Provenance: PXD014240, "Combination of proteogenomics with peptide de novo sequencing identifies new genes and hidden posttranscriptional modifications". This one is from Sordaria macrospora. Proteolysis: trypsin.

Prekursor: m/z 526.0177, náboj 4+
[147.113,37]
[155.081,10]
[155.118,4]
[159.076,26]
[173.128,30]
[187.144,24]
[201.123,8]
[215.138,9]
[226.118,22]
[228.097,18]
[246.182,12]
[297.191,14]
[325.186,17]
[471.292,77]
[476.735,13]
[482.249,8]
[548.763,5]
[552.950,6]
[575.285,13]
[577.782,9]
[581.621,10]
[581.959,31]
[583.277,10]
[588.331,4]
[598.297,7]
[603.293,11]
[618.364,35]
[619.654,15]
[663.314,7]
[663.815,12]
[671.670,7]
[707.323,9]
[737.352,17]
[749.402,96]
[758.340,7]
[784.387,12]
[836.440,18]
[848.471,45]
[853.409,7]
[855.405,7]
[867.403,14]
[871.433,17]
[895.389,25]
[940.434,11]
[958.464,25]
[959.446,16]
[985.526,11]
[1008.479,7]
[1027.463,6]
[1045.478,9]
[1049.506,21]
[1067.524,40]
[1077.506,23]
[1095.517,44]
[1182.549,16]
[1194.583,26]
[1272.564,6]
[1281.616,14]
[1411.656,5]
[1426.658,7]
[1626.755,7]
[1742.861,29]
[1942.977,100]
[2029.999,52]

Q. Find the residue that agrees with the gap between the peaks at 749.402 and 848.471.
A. The difference is 99.069, which corresponds to valine (V), residue mass 99.068.

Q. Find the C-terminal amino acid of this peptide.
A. K (lysine).

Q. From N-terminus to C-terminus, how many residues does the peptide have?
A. 20 residues long.

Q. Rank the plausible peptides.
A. ASSLSQRPDSSHVMFPGAVK
Match confidence: 99%

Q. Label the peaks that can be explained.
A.
ion	m/z
y18	1942.977
y7	749.402
y5	471.292
y19	2029.999
y8	848.471
y1	147.113
y6	618.364
int(SL-CO)	173.128
y16	1742.861
b2	159.076
int(PGA)	226.118
b3-H2O	228.097
int(PGAV)	325.186
y2	246.182
y9	985.526
y16 3+	581.621
int(PG)	155.081
int(SL)	201.123
b16-H2O 2+	855.405